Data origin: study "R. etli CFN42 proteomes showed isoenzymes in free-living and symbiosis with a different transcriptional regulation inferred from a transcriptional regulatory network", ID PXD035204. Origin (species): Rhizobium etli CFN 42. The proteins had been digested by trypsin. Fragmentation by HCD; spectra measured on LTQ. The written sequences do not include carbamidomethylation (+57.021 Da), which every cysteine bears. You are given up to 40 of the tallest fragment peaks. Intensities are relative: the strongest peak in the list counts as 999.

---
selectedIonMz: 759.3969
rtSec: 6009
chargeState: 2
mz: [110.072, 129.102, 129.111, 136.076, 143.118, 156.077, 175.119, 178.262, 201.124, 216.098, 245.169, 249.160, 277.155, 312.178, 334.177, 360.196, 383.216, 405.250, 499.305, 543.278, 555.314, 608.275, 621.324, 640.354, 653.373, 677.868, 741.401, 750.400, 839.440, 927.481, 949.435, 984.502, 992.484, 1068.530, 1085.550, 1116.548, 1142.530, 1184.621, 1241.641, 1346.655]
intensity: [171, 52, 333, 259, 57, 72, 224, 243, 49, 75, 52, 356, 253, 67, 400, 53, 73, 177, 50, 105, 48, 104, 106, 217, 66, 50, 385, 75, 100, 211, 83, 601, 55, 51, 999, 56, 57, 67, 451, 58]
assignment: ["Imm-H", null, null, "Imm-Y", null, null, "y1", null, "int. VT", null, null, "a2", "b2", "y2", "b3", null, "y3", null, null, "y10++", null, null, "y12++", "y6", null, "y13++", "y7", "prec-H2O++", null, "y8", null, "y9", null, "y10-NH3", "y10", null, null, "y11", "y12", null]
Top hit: YLGVTGWTGTVAHR - very high, 99%
Modifications: none; Monoisotopic mass: 1516.7787 Da; Backbone bonds with an ion: 11 of 13; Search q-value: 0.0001; Measured neutral mass: 1516.779 Da; Residues whose order the peaks leave open: G9-V11